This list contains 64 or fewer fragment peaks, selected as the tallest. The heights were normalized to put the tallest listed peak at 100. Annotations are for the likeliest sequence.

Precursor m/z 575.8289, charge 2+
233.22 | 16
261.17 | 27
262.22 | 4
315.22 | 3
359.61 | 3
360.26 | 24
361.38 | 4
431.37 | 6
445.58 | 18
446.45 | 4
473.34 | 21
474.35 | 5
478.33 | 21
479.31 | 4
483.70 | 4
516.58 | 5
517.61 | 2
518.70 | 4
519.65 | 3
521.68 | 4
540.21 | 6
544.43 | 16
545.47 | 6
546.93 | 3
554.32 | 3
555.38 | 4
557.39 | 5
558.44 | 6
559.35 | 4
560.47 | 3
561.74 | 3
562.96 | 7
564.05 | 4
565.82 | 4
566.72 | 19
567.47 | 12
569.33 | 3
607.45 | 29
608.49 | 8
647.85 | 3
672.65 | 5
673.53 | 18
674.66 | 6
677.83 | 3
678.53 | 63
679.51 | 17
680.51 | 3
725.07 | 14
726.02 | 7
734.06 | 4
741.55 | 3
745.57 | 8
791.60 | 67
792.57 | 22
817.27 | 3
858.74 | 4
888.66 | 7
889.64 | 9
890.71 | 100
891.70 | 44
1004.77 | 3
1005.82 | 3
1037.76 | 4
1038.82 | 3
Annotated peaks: 233.22 is a2, 261.17 is b2, 360.26 is b3, 361.38 is b3 13C, 445.58 is a4 or y8++, 473.34 is b4, 474.35 is b4 13C, 478.33 is y4, 479.31 is y4 13C, 544.43 is b5, 545.47 is b5 13C, 566.72 is precursor-H2O++, 607.45 is y5, 608.49 is y5 13C, 673.53 is b6, 674.66 is b6 13C, 678.53 is y6, 679.51 is y6 13C, 791.60 is y7, 792.57 is y7 13C, 890.71 is y8, 891.70 is y8 13C, 1004.77 is b9, 1037.76 is y9, 1038.82 is y9 13C
Candidates, best first: {"IFVLAEPSFK": "99%"}
PTMs: none
Elemental formula: C57H87N11O14
Mass error: -0.1 ppm
Cleavages seen: 7 of 9
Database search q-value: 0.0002

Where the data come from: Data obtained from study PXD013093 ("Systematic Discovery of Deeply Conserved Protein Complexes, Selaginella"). The sample was obtained from Selaginella moellendorffii. Sample conditions: run type: fraction series; material: green tissue; extract: native protein extract, size exclusion chromatography; fraction: SEC fraction 04. The protease used was trypsin. The spectra were recorded on Orbitrap Fusion Lumos. The fragment scans are low resolution (about ±0.5 m/z).